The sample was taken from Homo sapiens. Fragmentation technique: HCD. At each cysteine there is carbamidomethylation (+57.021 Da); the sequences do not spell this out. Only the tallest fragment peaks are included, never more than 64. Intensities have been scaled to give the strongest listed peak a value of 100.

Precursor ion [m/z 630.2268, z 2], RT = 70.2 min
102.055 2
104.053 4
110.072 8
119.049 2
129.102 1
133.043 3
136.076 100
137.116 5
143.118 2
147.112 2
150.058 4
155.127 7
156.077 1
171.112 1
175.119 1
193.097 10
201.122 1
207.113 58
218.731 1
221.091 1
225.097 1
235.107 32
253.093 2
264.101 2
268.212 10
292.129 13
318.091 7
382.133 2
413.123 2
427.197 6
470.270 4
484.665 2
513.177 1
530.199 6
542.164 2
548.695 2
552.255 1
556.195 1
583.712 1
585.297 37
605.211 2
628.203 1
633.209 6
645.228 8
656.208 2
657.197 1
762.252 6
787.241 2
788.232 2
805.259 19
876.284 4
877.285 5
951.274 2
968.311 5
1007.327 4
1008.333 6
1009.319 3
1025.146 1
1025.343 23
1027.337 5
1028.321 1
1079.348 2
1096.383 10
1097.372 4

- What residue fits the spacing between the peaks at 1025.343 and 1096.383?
  A gap of 71.040 fits alanine (A), residue mass 71.037.

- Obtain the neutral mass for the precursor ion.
  1258.439 Da, obtained as 2 × (m/z − 1.00728).

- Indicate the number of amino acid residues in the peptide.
  It contains 10 residues.

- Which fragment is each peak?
  150.058: y1; 264.101: y2; 530.199: y4; 645.228: y5; 805.259: y6; 484.665: y7^2+; 1025.343: y8; 513.177: y8^2+; 1096.383: y9; 548.695: y9^2+; 235.107: b2; 292.129: b3; 628.203: y5-NH3; 787.241: y6-H2O; 788.232: y6-NH3; 1007.327: y8-H2O; 1079.348: y9-NH3; 207.113: a2; 193.097: int. GY-CO; 221.091: int. GY; 225.097: int. N[Deamidated]H-CO; 253.093: int. N[Deamidated]H; 382.133: int. N[Deamidated]HE; 413.123: int. CN[Deamidated]H; 542.164: int. CN[Deamidated]HE; 102.055: Imm-E; 104.053: Imm-M; 110.072: Imm-H; 133.043: Imm-C(cam); 136.076: Imm-Y

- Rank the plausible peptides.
  YAGYCN[Deamidated]HENM (0.98)

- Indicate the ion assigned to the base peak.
  mz=136.076; ion=Imm-Y; description=the immonium ion of tyrosine

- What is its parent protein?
  Beta-hexosaminidase subunit beta (HEXB, P07686), residues 547 to 556.

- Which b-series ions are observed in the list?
  b2 and b3.